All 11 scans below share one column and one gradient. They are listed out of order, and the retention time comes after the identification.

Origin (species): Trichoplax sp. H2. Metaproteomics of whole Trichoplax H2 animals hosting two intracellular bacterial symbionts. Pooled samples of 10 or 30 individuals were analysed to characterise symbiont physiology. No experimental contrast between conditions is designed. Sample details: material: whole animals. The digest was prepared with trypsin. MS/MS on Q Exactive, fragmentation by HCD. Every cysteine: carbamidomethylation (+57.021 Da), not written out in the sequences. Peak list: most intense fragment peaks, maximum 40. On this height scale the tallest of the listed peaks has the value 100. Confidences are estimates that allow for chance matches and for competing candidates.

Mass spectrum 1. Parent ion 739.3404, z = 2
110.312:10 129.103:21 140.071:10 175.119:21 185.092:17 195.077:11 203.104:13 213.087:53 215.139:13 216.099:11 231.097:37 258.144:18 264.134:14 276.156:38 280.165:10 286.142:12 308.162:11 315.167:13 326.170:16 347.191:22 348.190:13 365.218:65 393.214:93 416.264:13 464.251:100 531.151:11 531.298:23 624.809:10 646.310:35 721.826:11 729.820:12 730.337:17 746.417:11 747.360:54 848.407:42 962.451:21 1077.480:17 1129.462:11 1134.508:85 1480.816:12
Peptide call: ETLGDNTTDDQLR
Match probability: 99%
Fragment assignments:
- 175.12: y1+
- 203.10: a2+
- 213.09: b2-H2O+
- 215.14: internal-TL
- 216.10: internal-NT
- 231.10: b2+
- 286.14: internal-LGD
- 326.17: b3-H2O+
- 416.26: y3+
- 646.31: y5+
- 730.34: parent-H2O++
- 747.36: y6+
- 848.41: y7+
- 962.45: y8+
- 1077.48: y9+
- 1134.51: y10+
tR = 98.9 min

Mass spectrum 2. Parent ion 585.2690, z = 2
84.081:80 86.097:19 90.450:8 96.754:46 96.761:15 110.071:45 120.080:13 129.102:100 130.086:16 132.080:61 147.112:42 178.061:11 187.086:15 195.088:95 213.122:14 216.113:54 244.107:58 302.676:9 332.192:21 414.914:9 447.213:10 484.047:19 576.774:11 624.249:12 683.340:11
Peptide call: GWENHVDGQK
Match probability: 99%
Fragment assignments:
- 84.08: immonium K-NH3
- 110.07: immonium H
- 129.10: y1-H2O+
- 130.09: y1-NH3+
- 147.11: y1+
- 216.11: a2+
- 244.11: b2+
- 332.19: y3+
- 447.21: y4+
- 624.25: b5+
- 683.34: y6+
tR = 46.6 min

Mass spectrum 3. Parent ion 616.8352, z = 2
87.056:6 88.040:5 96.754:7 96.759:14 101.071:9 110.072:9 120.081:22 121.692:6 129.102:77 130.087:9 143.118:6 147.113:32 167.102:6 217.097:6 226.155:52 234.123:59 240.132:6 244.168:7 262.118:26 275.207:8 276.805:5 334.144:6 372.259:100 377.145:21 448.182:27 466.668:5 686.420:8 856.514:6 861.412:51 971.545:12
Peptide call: NFDAVAKDPKK
Match probability: 99%
Fragment assignments:
- 87.06: a1+
- 88.04: immonium D
- 120.08: immonium F
- 129.10: y1-H2O+
- 130.09: y1-NH3+
- 147.11: y1+
- 226.16: internal-PK
- 234.12: a2+
- 262.12: b2+
- 275.21: y2+
- 372.26: y3+
- 377.15: b3+
- 448.18: b4+
- 686.42: y6+
- 861.41: b8+
- 971.55: y9+
tR = 44.1 min

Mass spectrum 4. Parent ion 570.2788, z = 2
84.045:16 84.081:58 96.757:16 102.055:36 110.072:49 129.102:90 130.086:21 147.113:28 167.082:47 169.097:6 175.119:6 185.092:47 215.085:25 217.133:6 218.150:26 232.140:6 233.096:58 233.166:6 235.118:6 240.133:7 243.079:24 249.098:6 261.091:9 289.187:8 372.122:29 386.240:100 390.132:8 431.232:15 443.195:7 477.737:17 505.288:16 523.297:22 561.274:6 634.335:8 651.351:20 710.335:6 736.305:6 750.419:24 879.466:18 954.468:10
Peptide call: EMEVQHPAAK
Match probability: 99%
Fragment assignments:
- 84.05: immonium E-H2O
- 84.08: immonium K-NH3
- 102.06: a1+
- 110.07: immonium H
- 129.10: y1-H2O+
- 130.09: y1-NH3+
- 147.11: y1+
- 169.10: internal-PA
- 218.15: y2+
- 233.10: a2+
- 235.12: internal-HP
- 240.13: internal-PAA
- 243.08: b2-H2O+
- 261.09: b2+
- 289.19: y3+
- 372.12: b3-H2O+
- 386.24: y4+
- 390.13: b3+
- 431.23: y8-H2O++
- 523.30: y5+
- 561.27: parent-H2O++
- 634.34: y6-NH3+
- 651.35: y6+
- 736.31: b6-H2O+
- 750.42: y7+
- 879.47: y8+
tR = 42.5 min

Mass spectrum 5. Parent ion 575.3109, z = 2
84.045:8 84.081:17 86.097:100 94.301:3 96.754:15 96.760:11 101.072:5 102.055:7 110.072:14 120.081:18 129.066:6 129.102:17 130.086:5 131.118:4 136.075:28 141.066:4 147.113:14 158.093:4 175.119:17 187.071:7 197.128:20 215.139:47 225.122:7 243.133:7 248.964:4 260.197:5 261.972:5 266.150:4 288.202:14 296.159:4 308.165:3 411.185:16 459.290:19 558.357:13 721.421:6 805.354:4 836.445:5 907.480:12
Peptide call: EIADYVAQLK
Match probability: 99%
Fragment assignments:
- 84.05: immonium E-H2O
- 84.08: immonium K-NH3
- 86.10: immonium L/I
- 101.07: immonium Q
- 102.06: a1+
- 129.10: y1-H2O+
- 130.09: y1-NH3+
- 136.08: immonium Y
- 147.11: y1+
- 187.07: internal-AD
- 215.14: a2+
- 225.12: b2-H2O+
- 243.13: b2+
- 260.20: y2+
- 296.16: b3-H2O+
- 411.19: b4-H2O+
- 459.29: y4+
- 558.36: y5+
- 721.42: y6+
- 836.45: y7+
- 907.48: y8+
tR = 191.5 min

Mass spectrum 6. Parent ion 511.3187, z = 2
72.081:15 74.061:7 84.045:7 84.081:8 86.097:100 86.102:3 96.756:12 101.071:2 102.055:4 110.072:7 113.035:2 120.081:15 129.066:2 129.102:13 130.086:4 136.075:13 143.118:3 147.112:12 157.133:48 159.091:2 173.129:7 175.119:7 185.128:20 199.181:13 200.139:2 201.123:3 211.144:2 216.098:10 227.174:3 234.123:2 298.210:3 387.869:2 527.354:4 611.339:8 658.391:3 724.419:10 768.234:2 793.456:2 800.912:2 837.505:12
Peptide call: AILLTTYVK
Match probability: 98%
Fragment assignments:
- 72.08: immonium V
- 74.06: immonium T
- 84.08: immonium K-NH3
- 86.10: immonium L/I
- 129.10: y1-H2O+
- 130.09: y1-NH3+
- 136.08: immonium Y
- 147.11: y1+
- 157.13: a2+
- 185.13: b2+
- 199.18: internal-IL-CO
- 227.17: internal-IL
- 298.21: b3+
- 611.34: y5+
- 724.42: y6+
- 837.51: y7+
tR = 191.9 min

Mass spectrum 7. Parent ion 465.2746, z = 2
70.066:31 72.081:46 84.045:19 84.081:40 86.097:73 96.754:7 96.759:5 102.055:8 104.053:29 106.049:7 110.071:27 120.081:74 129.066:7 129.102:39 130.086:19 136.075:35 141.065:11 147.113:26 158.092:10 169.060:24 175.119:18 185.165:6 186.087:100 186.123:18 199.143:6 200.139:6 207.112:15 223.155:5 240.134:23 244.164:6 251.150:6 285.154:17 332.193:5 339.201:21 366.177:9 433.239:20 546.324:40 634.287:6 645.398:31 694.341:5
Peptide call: ANVVITNAK
Match probability: 99%
Fragment assignments:
- 72.08: immonium V
- 84.08: immonium K-NH3
- 86.10: immonium L/I
- 129.10: y1-H2O+
- 130.09: y1-NH3+
- 147.11: y1+
- 158.09: a2+
- 169.06: b2-NH3+
- 186.09: b2+
- 199.14: internal-VV
- 200.14: y2-H2O+
- 285.15: b3+
- 332.19: y3+
- 433.24: y4+
- 546.32: y5+
- 645.40: y6+
tR = 59.4 min

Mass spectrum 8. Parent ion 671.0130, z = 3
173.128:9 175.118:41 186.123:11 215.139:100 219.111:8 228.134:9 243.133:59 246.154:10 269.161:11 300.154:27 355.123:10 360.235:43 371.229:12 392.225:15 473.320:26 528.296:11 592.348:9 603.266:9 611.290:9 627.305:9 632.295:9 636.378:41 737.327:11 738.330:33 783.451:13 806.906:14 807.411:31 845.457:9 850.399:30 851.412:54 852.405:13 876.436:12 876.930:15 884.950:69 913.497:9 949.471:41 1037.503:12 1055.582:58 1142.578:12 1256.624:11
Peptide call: IEGVNNKNETEFYLGKR
Match probability: 99%
Fragment assignments:
- 175.12: y1+
- 186.12: internal-GK
- 215.14: a2+
- 243.13: b2+
- 300.15: b3+
- 360.24: y3+
- 392.23: y6++
- 473.32: y4+
- 627.31: b6+
- 636.38: y5+
- 783.45: y6+
- 806.91: y13++
- 876.44: y15-NH3++
- 876.93: y15-NH3++ isotope
- 884.95: y15++
- 949.47: y16++
- 1142.58: y9+
- 1256.62: y10+
tR = 114.2 min

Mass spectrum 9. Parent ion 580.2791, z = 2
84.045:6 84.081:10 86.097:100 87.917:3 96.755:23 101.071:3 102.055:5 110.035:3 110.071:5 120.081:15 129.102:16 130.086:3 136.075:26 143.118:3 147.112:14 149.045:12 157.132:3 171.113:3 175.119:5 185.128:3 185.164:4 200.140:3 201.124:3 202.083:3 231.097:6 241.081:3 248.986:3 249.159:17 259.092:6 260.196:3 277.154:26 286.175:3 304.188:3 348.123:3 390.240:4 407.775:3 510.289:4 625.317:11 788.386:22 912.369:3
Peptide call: EEIYDYSIK
Match probability: 99%
Fragment assignments:
- 84.05: immonium E-H2O
- 84.08: immonium K-NH3
- 86.10: immonium L/I
- 102.06: a1+
- 129.10: y1-H2O+
- 130.09: y1-NH3+
- 136.08: immonium Y
- 147.11: y1+
- 201.12: internal-SI
- 231.10: a2+
- 241.08: b2-H2O+
- 249.16: internal-IY-CO
- 259.09: b2+
- 260.20: y2+
- 277.15: internal-IY
- 510.29: y4+
- 625.32: y5+
- 788.39: y6+
tR = 151.0 min

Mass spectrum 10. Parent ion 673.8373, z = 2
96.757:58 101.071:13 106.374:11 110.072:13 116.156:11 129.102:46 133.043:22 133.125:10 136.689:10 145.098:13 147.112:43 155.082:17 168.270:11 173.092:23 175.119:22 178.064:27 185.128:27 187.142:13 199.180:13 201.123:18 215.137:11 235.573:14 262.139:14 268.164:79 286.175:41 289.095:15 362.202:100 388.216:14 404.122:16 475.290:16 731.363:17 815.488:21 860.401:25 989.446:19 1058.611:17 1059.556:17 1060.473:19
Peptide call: CQDQLQVISQK
Match probability: 98%
Fragment assignments:
- 101.07: immonium Q
- 129.10: y1-H2O+
- 133.04: a1+
- 147.11: y1+
- 289.10: b2+
- 362.20: y3+
- 404.12: b3+
- 475.29: y4+
- 815.49: y7+
tR = 105.7 min

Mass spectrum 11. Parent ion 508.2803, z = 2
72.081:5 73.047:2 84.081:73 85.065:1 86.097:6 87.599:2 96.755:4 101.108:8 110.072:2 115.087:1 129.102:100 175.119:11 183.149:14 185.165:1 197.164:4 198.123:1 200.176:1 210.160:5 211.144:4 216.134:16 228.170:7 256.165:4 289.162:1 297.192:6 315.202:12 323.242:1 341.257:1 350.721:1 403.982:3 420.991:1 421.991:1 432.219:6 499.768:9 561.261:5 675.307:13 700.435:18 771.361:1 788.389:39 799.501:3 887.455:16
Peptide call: KVLNEQER
Match probability: 99%
Fragment assignments:
- 72.08: immonium V
- 84.08: immonium K-NH3
- 86.10: immonium L/I
- 101.11: a1+
- 175.12: y1+
- 200.18: a2+
- 210.16: b2-H2O+
- 211.14: b2-NH3+
- 228.17: b2+
- 323.24: b3-H2O+
- 341.26: b3+
- 432.22: y3+
- 499.77: parent-NH3++
- 561.26: y4+
- 675.31: y5+
- 771.36: y6-NH3+
- 788.39: y6+
- 887.46: y7+
tR = 35.8 min